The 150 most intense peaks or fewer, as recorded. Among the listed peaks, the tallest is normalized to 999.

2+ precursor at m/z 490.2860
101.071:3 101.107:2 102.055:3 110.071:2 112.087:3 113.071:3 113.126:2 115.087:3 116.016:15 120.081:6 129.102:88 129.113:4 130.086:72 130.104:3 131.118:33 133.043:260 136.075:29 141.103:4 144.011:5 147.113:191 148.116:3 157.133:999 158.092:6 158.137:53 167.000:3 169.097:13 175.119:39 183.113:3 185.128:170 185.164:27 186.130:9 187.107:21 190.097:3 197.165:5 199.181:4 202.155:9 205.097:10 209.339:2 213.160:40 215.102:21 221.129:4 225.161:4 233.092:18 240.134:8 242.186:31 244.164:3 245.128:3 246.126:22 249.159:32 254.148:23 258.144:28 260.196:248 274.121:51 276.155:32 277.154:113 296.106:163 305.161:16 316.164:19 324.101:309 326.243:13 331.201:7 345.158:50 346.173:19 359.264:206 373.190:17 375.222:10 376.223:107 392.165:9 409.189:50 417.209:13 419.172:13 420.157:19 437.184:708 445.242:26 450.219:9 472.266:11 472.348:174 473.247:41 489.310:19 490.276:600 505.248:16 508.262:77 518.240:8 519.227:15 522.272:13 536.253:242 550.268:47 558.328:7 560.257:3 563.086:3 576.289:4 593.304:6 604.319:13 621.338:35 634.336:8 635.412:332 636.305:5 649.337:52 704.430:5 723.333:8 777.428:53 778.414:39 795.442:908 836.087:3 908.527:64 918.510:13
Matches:
  ALC(+57.02)YLVLK [very strong]
PTMs: carbamidomethylation on C3; Molecular formula: C46H78N10O11S; Precursor mass error: +0.2 ppm; Explained intensity: 79%; Measured neutral mass: 978.557 Da
Peaks accounted for:
| m/z | ion |
|---|---|
| 101.107 | Imm-K |
| 129.102 | y(1)-H2O |
| 130.086 | y(1)-NH3 |
| 130.104 | y(1)-H2O isotope |
| 133.043 | Imm-C(cam) |
| 136.075 | Imm-Y |
| 147.113 | y(1) |
| 148.116 | y(1) isotope |
| 157.133 | a(2) |
| 158.137 | a(2) isotope |
| 185.128 | b(2) |
| 185.164 | LV-CO internal |
| 186.130 | b(2) isotope |
| 213.160 | LV internal |
| 242.186 | y(2)-H2O |
| 246.126 | LC(+57.02)-CO internal |
| 249.159 | YL-CO internal |
| 260.196 | y(2) |
| 274.121 | LC(+57.02) internal |
| 277.154 | YL internal |
| 296.106 | C(+57.02)Y-CO internal |
| 324.101 | C(+57.02)Y internal |
| 326.243 | LVL internal |
| 345.158 | b(3) |
| 359.264 | y(3) |
| 376.223 | YLV internal |
| 437.184 | LC(+57.02)Y internal |
| 472.348 | y(4) |
| 489.310 | YLVL internal |
| 536.253 | C(+57.02)YLV internal |
| 550.268 | LC(+57.02)YL internal |
| 635.412 | y(5) |
| 778.414 | y(6)-NH3 |
| 795.442 | y(6) |
| 908.527 | y(7) |

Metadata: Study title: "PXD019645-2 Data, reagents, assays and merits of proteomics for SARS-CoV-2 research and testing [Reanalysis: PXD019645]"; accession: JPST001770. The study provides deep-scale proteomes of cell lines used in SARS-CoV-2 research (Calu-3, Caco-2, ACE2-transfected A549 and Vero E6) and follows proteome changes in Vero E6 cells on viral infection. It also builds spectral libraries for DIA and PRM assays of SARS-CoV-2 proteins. Protein digestion was performed with trypsin. Data were collected on Orbitrap Fusion Lumos.